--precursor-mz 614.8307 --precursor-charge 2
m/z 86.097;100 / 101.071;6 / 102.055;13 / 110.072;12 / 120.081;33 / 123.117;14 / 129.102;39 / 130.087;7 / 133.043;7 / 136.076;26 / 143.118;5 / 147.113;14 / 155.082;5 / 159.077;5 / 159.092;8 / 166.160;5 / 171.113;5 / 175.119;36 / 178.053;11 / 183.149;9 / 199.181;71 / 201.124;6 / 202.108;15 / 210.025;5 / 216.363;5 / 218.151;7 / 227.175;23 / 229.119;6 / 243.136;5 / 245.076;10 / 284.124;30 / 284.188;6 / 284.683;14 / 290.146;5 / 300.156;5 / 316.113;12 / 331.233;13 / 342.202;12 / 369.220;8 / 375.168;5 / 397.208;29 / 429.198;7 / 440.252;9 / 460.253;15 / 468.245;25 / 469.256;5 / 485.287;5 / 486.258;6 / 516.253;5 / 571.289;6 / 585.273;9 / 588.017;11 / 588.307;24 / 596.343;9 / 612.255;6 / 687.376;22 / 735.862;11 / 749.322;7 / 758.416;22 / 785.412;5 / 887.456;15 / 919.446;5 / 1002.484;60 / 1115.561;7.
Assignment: LLDEAVQAVDR [very strong]
Chemical formula: C52H89N15O19; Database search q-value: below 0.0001; Protein: HECT domain-containing protein (Esi_0112_0034, D8LCZ5); Protein's organism: Ectocarpus siliculosus; Neutral mass: 1227.647 Da; Order taken from the database: A8-V9
Identified fragments: 86.097: immonium L/I, 101.071: immonium Q, 102.055: immonium E, 143.118: internal AV-CO, 171.113: internal AV, 175.119: y_1, 199.181: a_2, 201.124: internal LD-CO, 227.175: b_2, 229.119: internal LD, 245.076: internal DE, 290.146: y_2, 300.156: internal EAV, 316.113: internal DEA, 342.202: b_3, 429.198: internal LDEA, 460.253: y_4, 571.289: y_5-NH3, 588.307: y_5, 687.376: y_6, 758.416: y_7, 887.456: y_8, 1002.484: y_9, 1115.561: y_10

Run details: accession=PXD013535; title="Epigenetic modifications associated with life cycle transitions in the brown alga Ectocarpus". Source species: Ectocarpus siliculosus. The sample: strain: Ec32; material: histones from isolated nuclei; extract: acid-extracted histones, SDS-PAGE gel band, protease digest. The proteins were cleaved with trypsin. The mass spectrometer used was Q Exactive HF-X, with HCD as the fragmentation method.